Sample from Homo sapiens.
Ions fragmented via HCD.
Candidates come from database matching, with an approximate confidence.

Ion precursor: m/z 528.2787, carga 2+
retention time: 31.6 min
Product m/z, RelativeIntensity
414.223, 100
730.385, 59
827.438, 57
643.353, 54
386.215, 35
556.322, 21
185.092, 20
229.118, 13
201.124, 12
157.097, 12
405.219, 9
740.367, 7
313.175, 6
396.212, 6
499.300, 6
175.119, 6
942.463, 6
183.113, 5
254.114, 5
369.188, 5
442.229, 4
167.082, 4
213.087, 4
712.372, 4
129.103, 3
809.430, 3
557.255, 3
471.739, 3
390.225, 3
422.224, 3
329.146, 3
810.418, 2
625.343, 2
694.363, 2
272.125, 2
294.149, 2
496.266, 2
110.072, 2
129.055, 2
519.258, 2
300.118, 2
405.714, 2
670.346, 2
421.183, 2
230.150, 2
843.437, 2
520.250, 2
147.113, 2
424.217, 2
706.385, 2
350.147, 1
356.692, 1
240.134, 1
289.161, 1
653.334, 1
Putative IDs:
1) IDPSSGLPNR (0.99)
Modified residues: none
Calculated monoisotopic mass: 1054.5407 Da
Precursor mass error: +2.0 ppm
Share of listed intensity explained: 90%
Cleavages seen: 9 of 9
Protein's organism: Homo sapiens
Neutral mass: 1054.543 Da
Order not fixed by the main ion series: none
Ion assignments: 175.119 [y1] | 289.161 [y2] | 386.215 [y3] | 499.300 [y4] | 556.322 [y5] | 643.353 [y6] | 730.385 [y7] | 827.438 [y8] | 414.223 [y8^2] | 942.463 [y9] | 471.739 [y9^2] | 229.118 [b2] | 557.255 [b6] | 670.346 [b7] | 369.188 [y3-NH3] | 625.343 [y6-H2O] | 313.175 [y6-H2O^2] | 712.372 [y7-H2O] | 356.692 [y7-H2O^2] | 809.430 [y8-H2O] | 810.418 [y8-NH3] | 405.219 [y8-H2O^2] | 405.714 [y8-NH3^2] | 201.124 [a2] | 157.097 [internal PS-CO] | 167.082 [internal PS-H2O] | 185.092 [internal PS] | 213.087 [internal DP] | 254.114 [internal PSS-H2O] | 272.125 [internal PSS] | 300.118 [internal DPS] | 329.146 [internal PSSG] | 442.229 [internal PSSGL]